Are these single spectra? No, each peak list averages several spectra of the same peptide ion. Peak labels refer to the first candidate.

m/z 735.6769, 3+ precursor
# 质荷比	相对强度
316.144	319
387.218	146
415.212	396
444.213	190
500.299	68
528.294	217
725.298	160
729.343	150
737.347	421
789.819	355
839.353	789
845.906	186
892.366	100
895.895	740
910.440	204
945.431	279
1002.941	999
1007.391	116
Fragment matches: y4 at 444.21, y7 +C(cam)C(cam)K at 892.37, y8 +D at 1007.39, y12²⁺ at 725.30, y13²⁺ +E at 789.82, y14²⁺ +V at 839.35, y15²⁺ +I at 895.90, y16²⁺ +V at 945.43, y17²⁺ +D at 1002.94, b3 +TVD at 316.14, b4 +V at 415.21, b5 +I at 528.29, a4 at 387.22, a5 at 500.30
First choice: TVDVIVEDDLVDC(cam)C(cam)KPGDR, probability 99%
PTMs: carbamidomethylation on C13 and carbamidomethylation on C14
Chemical formula: C90H149N25O35S2
Monoisotopic mass: 2204.0089 Da
Matched intensity: 84%
Residues the ladder does not order: T1-V2, D8-V11, C13-K15, P16-R19

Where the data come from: The sample originates from Zea mays. Precursors were fragmented using CID.